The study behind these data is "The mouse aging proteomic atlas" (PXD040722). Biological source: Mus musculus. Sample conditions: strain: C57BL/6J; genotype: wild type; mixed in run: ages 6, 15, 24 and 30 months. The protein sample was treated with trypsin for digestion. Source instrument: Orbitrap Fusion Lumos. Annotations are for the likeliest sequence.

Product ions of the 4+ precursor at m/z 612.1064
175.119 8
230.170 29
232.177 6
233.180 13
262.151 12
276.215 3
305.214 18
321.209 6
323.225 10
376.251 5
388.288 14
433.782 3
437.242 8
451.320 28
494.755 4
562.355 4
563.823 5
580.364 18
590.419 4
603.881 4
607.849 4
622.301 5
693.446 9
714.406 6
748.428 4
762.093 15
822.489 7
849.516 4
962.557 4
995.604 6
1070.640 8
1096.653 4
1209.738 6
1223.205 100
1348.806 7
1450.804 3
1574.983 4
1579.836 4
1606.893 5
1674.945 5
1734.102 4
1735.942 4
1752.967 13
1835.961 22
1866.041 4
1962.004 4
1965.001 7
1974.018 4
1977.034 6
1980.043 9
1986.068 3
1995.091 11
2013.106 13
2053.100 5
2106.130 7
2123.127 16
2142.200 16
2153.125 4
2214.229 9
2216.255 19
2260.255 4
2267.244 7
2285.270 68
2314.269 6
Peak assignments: {"305.214": "tag ion", "433.782": "b2^2", "451.320": "y1", "562.355": "y2-H2O", "580.364": "y2", "607.849": "p-NH3^4", "693.446": "y3", "822.489": "y4", "995.604": "b3", "1096.653": "b4", "1209.738": "b5", "1223.205": "p^2", "1348.806": "b6-NH3", "1450.804": "y9", "1579.836": "y10", "1606.893": "b8-NH3", "1735.942": "b9-NH3", "1752.967": "b9", "1866.041": "b10", "1995.091": "b11"}
Sequence: [TMTpro]-K[TMTpro]EETLREEELEK[TMTpro] (firm, 99%)
Molecular formula: C88[13C]21H184N20[15N]6O35 | Monoisotopic mass: 2444.3944 Da | Precursor error: +0.9 ppm | Intensity explained: 38% | Bond coverage: 8 of 11 | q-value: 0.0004 | Protein match: Small ribosomal subunit protein mS25 (Mrps25, Q9D125) | Location: 109-120 | Protein's organism: Mus musculus | Observed mass: 2444.396 Da | Order not shown by the fragments: K1-E2, R6-E8